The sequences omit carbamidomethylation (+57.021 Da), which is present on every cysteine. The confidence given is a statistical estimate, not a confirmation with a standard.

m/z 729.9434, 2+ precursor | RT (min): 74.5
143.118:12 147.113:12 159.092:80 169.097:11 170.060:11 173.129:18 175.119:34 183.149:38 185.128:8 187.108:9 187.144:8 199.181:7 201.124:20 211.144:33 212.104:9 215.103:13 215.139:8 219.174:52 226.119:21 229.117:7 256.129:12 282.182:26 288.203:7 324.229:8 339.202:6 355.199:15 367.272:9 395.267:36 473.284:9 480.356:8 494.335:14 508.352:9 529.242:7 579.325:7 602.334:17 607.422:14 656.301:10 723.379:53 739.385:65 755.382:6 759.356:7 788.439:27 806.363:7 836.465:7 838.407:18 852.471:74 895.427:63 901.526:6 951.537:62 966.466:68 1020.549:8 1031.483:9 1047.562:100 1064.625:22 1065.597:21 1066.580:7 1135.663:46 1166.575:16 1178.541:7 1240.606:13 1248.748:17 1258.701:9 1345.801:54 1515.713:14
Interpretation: LPLALVLHELGAGR
ID confidence: 99%
Modified residues: none; Formula: C67H115N19O17; Precursor error: +0.3 ppm; Bonds covered: 10 of 13; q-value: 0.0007; Source protein: Thymidine phosphorylase (TYMP, P19971); Residues: 395-408; Residues the ladder does not order: L10-G13
Annotated peaks:
143.118 12 unknown
147.113 12 unknown
159.092 80 unknown
169.097 11 unknown
170.060 11 unknown
173.129 18 unknown
175.119 34 y1
183.149 38 a2
185.128 8 unknown
187.108 9 unknown
187.144 8 unknown
199.181 7 unknown
201.124 20 unknown
211.144 33 b2
212.104 9 unknown
215.103 13 unknown
215.139 8 unknown
219.174 52 unknown
226.119 21 unknown
229.117 7 unknown
256.129 12 unknown
282.182 26 PLA internal
288.203 7 unknown
324.229 8 b3
339.202 6 unknown
355.199 15 unknown
367.272 9 a4
395.267 36 b4
473.284 9 y5
480.356 8 a5
494.335 14 PLALV internal
508.352 9 b5
529.242 7 unknown
579.325 7 unknown
602.334 17 y6
607.422 14 b6
656.301 10 unknown
723.379 53 unknown
739.385 65 y7
755.382 6 unknown
759.356 7 unknown
788.439 27 unknown
806.363 7 unknown
836.465 7 unknown
838.407 18 unknown
852.471 74 y8
895.427 63 unknown
901.526 6 unknown
951.537 62 y9
966.466 68 unknown
1020.549 8 unknown
1031.483 9 unknown
1047.562 100 unknown
1064.625 22 y10
1065.597 21 unknown
1066.580 7 unknown
1135.663 46 y11
1166.575 16 unknown
1178.541 7 unknown
1240.606 13 unknown
1248.748 17 y12
1258.701 9 unknown
1345.801 54 y13
1515.713 14 unknown

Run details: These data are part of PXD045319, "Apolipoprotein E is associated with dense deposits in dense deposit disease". Material from Homo sapiens was analysed. Sample conditions: material: laser-microdissected glomeruli (FFPE kidney biopsy); clinical group: dense deposit disease. Digestion: trypsin.